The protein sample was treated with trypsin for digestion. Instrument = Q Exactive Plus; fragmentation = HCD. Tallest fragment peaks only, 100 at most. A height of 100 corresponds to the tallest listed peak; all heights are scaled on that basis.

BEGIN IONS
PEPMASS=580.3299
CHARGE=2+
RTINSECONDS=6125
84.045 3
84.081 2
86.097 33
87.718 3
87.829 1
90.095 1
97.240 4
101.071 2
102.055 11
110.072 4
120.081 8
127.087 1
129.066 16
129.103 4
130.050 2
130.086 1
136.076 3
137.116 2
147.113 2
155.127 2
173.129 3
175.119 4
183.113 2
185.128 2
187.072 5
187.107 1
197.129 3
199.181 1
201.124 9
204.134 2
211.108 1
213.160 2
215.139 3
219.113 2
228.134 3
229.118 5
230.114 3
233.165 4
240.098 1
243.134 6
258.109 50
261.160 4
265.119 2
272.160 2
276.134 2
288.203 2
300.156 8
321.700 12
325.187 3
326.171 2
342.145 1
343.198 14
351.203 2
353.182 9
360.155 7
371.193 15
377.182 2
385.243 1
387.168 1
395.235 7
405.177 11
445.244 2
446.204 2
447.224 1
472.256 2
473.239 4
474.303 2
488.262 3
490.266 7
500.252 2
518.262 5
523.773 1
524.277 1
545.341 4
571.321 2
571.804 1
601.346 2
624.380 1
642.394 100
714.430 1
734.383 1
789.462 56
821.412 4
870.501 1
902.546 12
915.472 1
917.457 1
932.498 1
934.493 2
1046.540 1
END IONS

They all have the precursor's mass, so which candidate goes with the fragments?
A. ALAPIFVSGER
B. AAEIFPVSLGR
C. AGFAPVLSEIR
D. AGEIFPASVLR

Best fit: D

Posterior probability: 0.99
Peaks accounted for: immonium E-H2O 84.045; immonium L/I 86.097; a2 101.071; immonium E 102.055; immonium F 120.081; b2 129.066; y1 175.119; int(GE) 187.072; int(SV) 187.107; int(VL) 213.160; int(EI-CO) 215.139; a3 230.114; int(IF-CO) 233.165; b3-H2O 240.098; int(EI) 243.134; b3 258.109; int(IF) 261.160; y2 288.203; int(GEI) 300.156; y6^2 321.700; a4 343.198; b4-H2O 353.182; b4 371.193; y7^2 395.235; int(GEIF) 447.224; y4 474.303; a5 490.266; b5-H2O 500.252; b5 518.262; y5 545.341; precursor-H2O^2 571.321; y6-H2O 624.380; y6 642.394; y7 789.462; y8 902.546